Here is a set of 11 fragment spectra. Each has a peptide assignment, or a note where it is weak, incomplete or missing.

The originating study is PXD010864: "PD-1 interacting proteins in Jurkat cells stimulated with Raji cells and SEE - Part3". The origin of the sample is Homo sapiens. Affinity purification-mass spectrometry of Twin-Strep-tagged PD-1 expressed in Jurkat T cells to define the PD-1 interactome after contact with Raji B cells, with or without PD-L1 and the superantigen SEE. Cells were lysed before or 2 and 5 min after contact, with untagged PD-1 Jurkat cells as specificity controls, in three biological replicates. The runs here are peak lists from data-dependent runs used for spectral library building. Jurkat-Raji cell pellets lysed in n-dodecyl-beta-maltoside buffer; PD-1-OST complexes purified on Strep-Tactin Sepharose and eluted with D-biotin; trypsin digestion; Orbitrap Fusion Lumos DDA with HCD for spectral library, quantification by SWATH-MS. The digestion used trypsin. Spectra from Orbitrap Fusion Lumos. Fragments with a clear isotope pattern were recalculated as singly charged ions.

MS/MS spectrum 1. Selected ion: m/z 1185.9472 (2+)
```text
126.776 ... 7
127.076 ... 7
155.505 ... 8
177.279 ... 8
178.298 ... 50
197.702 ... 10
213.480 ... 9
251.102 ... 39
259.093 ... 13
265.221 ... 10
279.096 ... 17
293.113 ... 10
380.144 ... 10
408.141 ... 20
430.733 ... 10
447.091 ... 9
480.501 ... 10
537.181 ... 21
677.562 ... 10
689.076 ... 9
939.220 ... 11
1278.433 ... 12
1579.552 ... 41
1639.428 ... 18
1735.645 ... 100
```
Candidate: DYEEVGVDSVEGEGEEEGEEY with a sodium ion in place of a proton (+21.982 Da) (unlocalised)
Confidence: 0.40
Precursor neutral mass: 2369.880 Da
Assigned peaks: 251.102 is a2; 259.093 is int. EE; 279.096 is b2; 293.113 is y2-H2O; 380.144 is a3; 408.141 is b3; 537.181 is b4; 1278.433 is y11; 1579.552 is y14; 1735.645 is y16

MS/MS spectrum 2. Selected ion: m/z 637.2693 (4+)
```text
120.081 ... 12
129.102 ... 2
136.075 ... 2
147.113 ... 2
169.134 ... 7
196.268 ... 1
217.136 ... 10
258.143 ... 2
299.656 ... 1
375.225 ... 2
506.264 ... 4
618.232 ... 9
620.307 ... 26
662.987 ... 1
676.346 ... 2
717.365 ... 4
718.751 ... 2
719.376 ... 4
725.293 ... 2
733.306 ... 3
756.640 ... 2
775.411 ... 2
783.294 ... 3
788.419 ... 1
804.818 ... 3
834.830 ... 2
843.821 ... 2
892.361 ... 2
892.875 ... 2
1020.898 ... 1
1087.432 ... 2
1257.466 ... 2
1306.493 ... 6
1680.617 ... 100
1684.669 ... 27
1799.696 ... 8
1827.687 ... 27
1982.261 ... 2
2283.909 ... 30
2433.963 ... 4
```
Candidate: IMQSSSEVGYDAMAGDFVNMVEK, carrying a calcium ion in place of two protons (+37.947 Da) at an undetermined site
Confidence: 0.40
Precursor neutral mass: 2545.048 Da
Assigned peaks: 120.081 is F immonium; 129.102 is y1-H2O; 136.075 is Y immonium; 147.113 is y1; 217.136 is a2; 258.143 is y2-H2O; 375.225 is y3; 506.264 is y4; 620.307 is y5; 719.376 is y6; 1087.432 is y20^2; 1306.493 is b12; 1680.617 is b16; 1684.669 is y15; 1799.696 is a17; 1827.687 is b17; 2283.909 is y21-H2O

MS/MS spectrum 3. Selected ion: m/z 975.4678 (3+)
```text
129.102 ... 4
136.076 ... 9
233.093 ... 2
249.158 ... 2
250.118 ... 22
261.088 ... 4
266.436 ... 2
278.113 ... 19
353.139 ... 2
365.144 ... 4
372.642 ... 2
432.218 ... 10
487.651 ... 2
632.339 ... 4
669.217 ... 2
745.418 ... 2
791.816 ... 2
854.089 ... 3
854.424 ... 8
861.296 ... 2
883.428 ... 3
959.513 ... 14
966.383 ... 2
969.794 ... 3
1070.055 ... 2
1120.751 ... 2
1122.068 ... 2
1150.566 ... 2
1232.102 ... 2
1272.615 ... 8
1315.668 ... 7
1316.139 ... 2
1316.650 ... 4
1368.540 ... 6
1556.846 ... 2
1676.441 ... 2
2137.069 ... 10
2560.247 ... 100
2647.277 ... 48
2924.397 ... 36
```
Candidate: NYSPYYNTIDDLKDQIVDLTVGNNK, carrying a sodium ion in place of a proton (+21.982 Da) at an undetermined site
Confidence: 0.40
Precursor neutral mass: 2923.382 Da
Assigned peaks: 129.102 is y1-H2O; 136.076 is Y immonium; 250.118 is a2; 261.088 is b2-NH3; 278.113 is b2; 365.144 is b3; 432.218 is y4; 632.339 is y6; 745.418 is y7; 854.089 is y22^3; 854.424 is y22^3 iso1; 959.513 is y9; 969.794 is precursor-NH3^3; 1150.566 is y20^2; 1232.102 is y21^2; 1368.540 is b11; 1556.846 is y14; 2137.069 is y19; 2560.247 is y22; 2647.277 is y23; 2924.397 is precursor

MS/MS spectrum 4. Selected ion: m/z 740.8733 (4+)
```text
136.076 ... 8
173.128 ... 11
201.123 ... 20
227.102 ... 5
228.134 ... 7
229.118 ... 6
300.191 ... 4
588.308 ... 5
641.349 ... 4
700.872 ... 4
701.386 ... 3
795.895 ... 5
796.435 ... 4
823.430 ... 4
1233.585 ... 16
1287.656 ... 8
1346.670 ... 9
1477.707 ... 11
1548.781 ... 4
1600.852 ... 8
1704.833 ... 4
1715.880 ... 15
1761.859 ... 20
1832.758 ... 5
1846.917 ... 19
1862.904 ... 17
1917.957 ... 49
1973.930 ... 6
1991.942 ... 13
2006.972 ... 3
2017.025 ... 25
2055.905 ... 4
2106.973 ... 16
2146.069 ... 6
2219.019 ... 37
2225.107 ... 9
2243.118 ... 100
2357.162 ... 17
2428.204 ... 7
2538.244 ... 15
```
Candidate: ANSGAIVKLDETGNLMISEGHFASETIR
Confidence: 0.90
PTMs: none
Chemical formula: C126H206N36O44S
Precursor neutral mass: 2959.464 Da
Peptide ends: one end was not made by the enzyme
Assigned peaks: 795.895 is y14^2; 823.430 is y7; 1233.585 is y11; 1346.670 is y12; 1477.707 is y13; 1704.833 is y15; 1761.859 is y16; 1862.904 is y17; 1973.930 is y18-H2O; 1991.942 is y18; 2106.973 is y19

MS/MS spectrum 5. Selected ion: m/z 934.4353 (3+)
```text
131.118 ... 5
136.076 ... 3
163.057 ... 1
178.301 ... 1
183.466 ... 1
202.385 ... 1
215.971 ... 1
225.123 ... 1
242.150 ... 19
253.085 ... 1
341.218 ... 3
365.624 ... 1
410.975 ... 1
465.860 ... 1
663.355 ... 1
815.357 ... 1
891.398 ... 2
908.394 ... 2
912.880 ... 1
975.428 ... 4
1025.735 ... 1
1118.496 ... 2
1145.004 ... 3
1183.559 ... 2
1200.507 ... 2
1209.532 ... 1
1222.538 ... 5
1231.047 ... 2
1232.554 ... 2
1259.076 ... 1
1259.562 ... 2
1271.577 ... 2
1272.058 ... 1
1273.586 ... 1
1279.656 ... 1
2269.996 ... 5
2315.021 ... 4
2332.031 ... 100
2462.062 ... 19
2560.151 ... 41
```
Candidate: LQVEPAVDTSGVQC[Carbamidomethyl]YGPGIEGQGVFR + a calcium ion in place of two protons (+37.947 Da) (site open)
Confidence: 0.40
Precursor neutral mass: 2800.284 Da
Assigned peaks: 136.076 is Y immonium; 225.123 is b2-NH3; 242.150 is b2; 341.218 is b3; 663.355 is y6; 975.428 is y18^2; 1222.538 is y23-NH3^2; 1231.047 is y23^2; 1271.577 is y24-H2O^2; 1272.058 is y24-NH3^2; 2315.021 is y22-NH3; 2332.031 is y22; 2560.151 is y24

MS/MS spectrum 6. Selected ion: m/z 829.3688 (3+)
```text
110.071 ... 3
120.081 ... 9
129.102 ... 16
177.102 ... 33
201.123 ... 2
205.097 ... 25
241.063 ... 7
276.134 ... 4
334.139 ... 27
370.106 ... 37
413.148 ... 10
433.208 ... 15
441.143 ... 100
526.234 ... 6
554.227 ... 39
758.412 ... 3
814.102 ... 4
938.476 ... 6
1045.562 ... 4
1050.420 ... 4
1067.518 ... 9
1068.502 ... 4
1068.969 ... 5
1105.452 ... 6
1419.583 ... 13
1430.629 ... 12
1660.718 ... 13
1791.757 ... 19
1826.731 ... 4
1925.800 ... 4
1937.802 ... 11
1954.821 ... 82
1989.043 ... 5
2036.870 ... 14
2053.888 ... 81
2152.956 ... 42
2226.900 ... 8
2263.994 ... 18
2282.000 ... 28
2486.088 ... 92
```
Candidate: GFEVVYMTEPIDEYC[Carbamidomethyl]VQQLK plus a calcium ion in place of two protons (+37.947 Da), site not determined
Confidence: 0.40
Precursor neutral mass: 2485.085 Da
Assigned peaks: 120.081 is F immonium; 129.102 is y1-H2O; 177.102 is a2; 205.097 is b2; 334.139 is b3; 433.208 is b4; 938.476 is y7; 1067.518 is y8; 1419.583 is b12; 1660.718 is y13; 1791.757 is y14; 1937.802 is y15-NH3; 1954.821 is y15; 2036.870 is y16-NH3; 2053.888 is y16; 2152.956 is y17; 2226.900 is b18; 2263.994 is y18-H2O; 2282.000 is y18; 2486.088 is precursor

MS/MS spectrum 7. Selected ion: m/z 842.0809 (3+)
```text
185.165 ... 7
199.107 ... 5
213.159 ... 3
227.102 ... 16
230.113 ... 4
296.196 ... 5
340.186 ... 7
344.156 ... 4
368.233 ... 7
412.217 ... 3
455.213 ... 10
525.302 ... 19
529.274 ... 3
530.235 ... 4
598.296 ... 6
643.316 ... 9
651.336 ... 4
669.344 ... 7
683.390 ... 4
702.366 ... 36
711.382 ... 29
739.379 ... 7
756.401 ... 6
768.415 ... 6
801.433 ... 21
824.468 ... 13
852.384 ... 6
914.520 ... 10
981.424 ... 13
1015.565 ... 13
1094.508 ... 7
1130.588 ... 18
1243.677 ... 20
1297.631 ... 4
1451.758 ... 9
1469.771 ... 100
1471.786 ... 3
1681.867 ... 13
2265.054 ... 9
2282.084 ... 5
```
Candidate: [Carbamidomethyl]-LQQLFNHTMFILEQEEYQR
Confidence: 0.35
Precursor neutral mass: 2523.221 Da
Assigned peaks: 801.433 is b6; 852.384 is y6; 981.424 is y7; 1094.508 is y8

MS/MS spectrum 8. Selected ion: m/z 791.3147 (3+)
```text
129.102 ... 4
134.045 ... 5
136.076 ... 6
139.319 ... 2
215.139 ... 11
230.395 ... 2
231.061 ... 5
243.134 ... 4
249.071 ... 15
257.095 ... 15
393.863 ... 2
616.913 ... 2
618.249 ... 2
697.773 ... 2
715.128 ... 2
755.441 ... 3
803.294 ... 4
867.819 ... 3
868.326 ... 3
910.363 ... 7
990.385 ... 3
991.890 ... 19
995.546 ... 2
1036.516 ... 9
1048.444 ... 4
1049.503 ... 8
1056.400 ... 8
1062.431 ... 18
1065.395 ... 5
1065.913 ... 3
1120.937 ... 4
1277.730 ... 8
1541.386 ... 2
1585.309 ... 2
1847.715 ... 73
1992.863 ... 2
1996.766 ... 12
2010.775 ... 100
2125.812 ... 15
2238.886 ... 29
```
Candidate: IEEEEQEPEPPEPFEYIDD plus a calcium ion in place of two protons (+37.947 Da), site not determined
Confidence: 0.40
Precursor neutral mass: 2370.922 Da
Assigned peaks: 134.045 is y1; 136.076 is Y immonium; 215.139 is a2; 231.061 is y2-H2O; 243.134 is b2; 249.071 is y2; 1847.715 is b15; 2010.775 is b16; 2238.886 is b18

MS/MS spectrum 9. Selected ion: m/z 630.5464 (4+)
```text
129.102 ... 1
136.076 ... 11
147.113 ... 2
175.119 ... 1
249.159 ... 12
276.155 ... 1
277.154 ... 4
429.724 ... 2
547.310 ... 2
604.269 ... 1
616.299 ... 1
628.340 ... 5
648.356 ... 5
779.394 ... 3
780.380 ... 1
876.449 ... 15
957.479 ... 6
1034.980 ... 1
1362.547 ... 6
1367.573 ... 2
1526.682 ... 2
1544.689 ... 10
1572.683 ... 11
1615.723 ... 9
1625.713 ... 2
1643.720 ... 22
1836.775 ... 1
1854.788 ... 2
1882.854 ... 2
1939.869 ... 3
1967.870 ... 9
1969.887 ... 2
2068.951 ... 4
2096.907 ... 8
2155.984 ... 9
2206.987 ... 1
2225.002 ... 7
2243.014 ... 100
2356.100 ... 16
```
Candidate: YLSSVSSQETQGGPLAPMTGTIEK with a calcium ion in place of two protons (+37.947 Da); the site is not settled
Confidence: 0.90
Precursor neutral mass: 2518.156 Da
Assigned peaks: 129.102 is y1-H2O; 136.076 is Y immonium; 147.113 is y1; 249.159 is a2; 276.155 is y2; 277.154 is b2; 429.724 is y8-H2O^2; 547.310 is y5; 648.356 is y6; 779.394 is y7; 876.449 is y8; 1034.980 is y20^2; 1362.547 is b13; 1544.689 is a15; 1572.683 is b15; 1615.723 is a16; 1625.713 is b16-H2O; 1643.720 is b16; 1854.788 is b18-NH3; 1882.854 is y18; 1969.887 is y19; 2068.951 is y20; 2155.984 is y21; 2225.002 is y22-H2O; 2243.014 is y22; 2356.100 is y23

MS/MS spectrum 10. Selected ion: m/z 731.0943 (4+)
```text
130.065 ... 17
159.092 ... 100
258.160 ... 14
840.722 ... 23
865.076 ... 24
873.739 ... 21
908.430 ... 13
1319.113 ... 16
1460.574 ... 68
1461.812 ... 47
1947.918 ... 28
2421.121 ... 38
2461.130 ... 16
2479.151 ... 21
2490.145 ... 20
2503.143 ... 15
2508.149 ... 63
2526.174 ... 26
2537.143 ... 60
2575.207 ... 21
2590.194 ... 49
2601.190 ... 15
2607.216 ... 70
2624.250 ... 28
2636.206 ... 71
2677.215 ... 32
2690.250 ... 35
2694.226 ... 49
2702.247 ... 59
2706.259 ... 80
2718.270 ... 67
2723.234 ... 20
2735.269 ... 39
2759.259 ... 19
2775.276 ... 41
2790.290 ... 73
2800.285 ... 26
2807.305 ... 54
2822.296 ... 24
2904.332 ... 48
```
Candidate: no peptide assigned
Precursor neutral mass: 2920.348 Da

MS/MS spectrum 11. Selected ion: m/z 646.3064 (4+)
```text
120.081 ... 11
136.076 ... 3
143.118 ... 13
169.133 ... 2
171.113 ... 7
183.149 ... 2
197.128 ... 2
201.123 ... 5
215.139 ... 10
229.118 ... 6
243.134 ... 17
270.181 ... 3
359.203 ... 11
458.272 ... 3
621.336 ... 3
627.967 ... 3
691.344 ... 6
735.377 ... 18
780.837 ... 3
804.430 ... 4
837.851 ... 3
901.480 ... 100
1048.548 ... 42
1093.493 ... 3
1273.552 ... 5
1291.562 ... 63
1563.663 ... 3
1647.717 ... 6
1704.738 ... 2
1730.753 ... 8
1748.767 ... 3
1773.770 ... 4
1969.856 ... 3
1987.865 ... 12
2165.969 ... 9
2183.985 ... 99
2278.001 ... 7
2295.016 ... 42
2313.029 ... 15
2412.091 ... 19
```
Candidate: GLVEPVDVVDNADGTQTVNYVPSR with a calcium ion in place of two protons (+37.947 Da); the site is not settled
Confidence: 0.90
Precursor neutral mass: 2581.196 Da
Assigned peaks: 136.076 is Y immonium; 143.118 is a2; 169.133 is int. PV-CO; 171.113 is b2; 197.128 is int. PV; 201.123 is int. TV; 229.118 is int. VE; 270.181 is b3; 359.203 is y3; 458.272 is y4; 621.336 is y5; 735.377 is y6; 837.851 is y15^2; 1647.717 is b16; 1730.753 is b17-H2O; 1748.767 is b17; 1773.770 is y16; 1969.856 is y18-H2O; 1987.865 is y18; 2165.969 is y20-H2O; 2183.985 is y20; 2295.016 is y21-H2O; 2313.029 is y21; 2412.091 is y22